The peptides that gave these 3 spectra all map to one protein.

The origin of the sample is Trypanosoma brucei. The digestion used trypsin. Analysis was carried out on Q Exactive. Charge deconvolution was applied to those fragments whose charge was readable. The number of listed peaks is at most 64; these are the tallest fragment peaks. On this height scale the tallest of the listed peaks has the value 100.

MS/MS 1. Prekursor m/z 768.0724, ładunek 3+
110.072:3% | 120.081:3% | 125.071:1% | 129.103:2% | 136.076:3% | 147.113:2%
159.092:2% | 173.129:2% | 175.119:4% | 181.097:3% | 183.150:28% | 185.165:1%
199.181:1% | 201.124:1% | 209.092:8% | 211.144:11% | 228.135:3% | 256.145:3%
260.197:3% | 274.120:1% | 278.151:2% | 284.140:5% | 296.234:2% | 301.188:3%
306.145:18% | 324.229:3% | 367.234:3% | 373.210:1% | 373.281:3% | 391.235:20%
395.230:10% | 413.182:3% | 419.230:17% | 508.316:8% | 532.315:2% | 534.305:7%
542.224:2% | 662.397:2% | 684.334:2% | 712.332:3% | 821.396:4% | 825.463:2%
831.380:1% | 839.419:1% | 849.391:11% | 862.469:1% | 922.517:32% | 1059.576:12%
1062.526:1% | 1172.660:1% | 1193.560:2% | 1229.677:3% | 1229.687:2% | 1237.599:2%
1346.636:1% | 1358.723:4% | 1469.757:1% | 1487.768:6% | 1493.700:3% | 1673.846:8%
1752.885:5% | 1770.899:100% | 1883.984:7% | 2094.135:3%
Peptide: (pyro)-QPPLLPWEEGLHPYKPVYR - very high, 99%
Peak identities: 110.072 immonium H | 136.076 immonium Y | 159.092 immonium W | 175.119 y1 | 181.097 a2 | 183.150 int PL-CO | 209.092 b2 | 211.144 int PL | 256.145 int PW-CO | 278.151 a3 | 284.140 int PW | 306.145 b3 | 324.229 int PLL | 391.235 a4 | 413.182 int PWE | 419.230 b4 | 532.315 b5 | 534.305 y4 | 542.224 int PWEE | 662.397 y5 | 712.332 int PWEEGL | 825.463 y6 | 922.517 y7 | 1059.576 y8 | 1172.660 y9 | 1229.677 y10 | 1358.723 y11 | 1469.757 y12-H2O | 1487.768 y12 | 1673.846 y13 | 1752.885 y14-H2O | 1770.899 y14 | 1883.984 y15 | 2094.135 y17

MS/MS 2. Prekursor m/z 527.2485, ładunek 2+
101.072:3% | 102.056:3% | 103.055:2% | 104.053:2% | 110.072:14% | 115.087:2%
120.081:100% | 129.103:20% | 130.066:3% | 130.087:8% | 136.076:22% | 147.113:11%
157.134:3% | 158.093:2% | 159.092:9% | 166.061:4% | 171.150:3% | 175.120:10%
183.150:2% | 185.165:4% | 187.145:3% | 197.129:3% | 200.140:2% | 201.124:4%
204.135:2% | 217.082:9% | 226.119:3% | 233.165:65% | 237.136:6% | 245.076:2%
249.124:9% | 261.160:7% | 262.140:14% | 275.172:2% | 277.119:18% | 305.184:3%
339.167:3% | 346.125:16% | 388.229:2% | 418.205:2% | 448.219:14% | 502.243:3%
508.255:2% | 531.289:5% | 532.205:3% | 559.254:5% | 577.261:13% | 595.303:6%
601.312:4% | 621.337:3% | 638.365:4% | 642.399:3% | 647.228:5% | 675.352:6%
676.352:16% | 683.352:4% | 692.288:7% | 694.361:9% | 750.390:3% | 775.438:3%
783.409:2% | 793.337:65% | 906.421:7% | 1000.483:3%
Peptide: FITDEWDK - very high, 99%
Peak identities: 102.056 immonium E | 120.081 immonium F | 129.103 y1-H2O | 130.087 y1-NH3 | 147.113 y1 | 159.092 immonium W | 217.082 int TD | 233.165 a2 | 245.076 int DE | 261.160 b2 | 262.140 y2 | 346.125 int TDE | 448.219 y3 | 532.205 int TDEW | 559.254 y4-H2O | 577.261 y4 | 692.288 y5 | 793.337 y6 | 906.421 y7

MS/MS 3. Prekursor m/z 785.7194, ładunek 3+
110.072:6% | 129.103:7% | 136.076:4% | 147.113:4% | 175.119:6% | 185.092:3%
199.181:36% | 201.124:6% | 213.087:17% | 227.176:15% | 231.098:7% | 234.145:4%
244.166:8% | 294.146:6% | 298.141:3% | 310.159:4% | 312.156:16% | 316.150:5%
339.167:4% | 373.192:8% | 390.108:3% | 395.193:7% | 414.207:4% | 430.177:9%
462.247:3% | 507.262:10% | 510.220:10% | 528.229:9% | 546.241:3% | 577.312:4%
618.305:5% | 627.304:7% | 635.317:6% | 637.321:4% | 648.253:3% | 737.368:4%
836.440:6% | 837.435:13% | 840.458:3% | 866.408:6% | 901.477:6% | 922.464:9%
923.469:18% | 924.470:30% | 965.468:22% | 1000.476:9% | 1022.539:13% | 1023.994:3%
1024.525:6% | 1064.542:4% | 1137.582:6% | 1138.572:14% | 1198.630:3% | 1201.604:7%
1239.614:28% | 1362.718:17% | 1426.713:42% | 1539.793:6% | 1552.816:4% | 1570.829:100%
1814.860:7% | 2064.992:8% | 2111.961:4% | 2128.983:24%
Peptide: IIEANC(cam)DIPQHVVESM(ox)QSIR - very high, 99%
Peak identities: 110.072 immonium H | 175.119 y1 | 199.181 a2 | 227.176 b2 | 298.141 int VES-H2O | 316.150 int VES | 390.108 int NC(cam)D | 462.247 int PQHV | 737.368 y6 | 866.408 y7 | 901.477 y8-CH4SO | 965.468 y8 | 1000.476 y17^2+ | 1064.542 y9 | 1201.604 y10 | 1362.718 y12-CH4SO | 1426.713 y12 | 1539.793 y13 | 1814.860 y15 | 2064.992 y18-CH4SO | 2111.961 y18-NH3 | 2128.983 y18

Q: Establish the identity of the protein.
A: Peptidase M20/M25/M40, putative (Tb06.28F21.350, Q581E8).

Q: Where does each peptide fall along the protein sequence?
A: FITDEWDK (11-18), QPPLLPWEEGLHPYKPVYR (103-121), IIEANCDIPQHVVESMQSIR (258-277).

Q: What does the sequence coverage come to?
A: The protein has 475 residues and they cover 47 of them (10%).